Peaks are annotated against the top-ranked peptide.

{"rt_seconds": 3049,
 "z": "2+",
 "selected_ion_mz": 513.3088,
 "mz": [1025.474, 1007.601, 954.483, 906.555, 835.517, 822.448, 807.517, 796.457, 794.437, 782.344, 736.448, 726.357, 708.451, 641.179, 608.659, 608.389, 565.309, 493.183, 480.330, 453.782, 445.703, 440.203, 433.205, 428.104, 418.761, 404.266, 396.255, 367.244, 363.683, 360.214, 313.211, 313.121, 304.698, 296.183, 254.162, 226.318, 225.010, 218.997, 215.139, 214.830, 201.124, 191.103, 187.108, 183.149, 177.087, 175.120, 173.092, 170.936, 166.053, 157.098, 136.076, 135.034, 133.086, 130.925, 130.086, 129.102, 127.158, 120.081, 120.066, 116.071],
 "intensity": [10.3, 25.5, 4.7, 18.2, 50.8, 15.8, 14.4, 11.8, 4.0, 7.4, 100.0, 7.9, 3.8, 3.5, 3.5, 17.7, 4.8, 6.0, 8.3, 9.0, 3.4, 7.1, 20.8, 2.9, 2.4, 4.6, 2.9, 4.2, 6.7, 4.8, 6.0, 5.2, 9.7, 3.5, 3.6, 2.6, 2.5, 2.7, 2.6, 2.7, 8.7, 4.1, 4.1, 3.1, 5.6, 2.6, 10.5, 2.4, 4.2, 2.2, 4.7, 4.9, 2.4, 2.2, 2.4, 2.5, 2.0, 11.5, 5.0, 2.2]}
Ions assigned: y1 at 120.066; y2 at 191.103; b2 at 254.162; b3 at 367.244; b4 at 480.330; b5 at 608.389; b5(2+) at 304.698; b6 at 736.448; b7 at 835.517; b8 at 906.555; b8(2+) at 453.782; y2-H2O at 173.092; b5-NH3(2+) at 296.183; b6-NH3(2+) at 360.214; a6 at 708.451; a7 at 807.517
Best candidate: RPILQQVAT (0.99)
Modified residues: none
Elemental formula: C45H80N14O13
Precursor error: +0.1 ppm
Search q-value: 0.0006

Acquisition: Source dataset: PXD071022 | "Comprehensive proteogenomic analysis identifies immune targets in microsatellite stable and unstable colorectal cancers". The origin of the sample is Homo sapiens. There was no protease digestion in this experiment. Instrument: Orbitrap Ascend.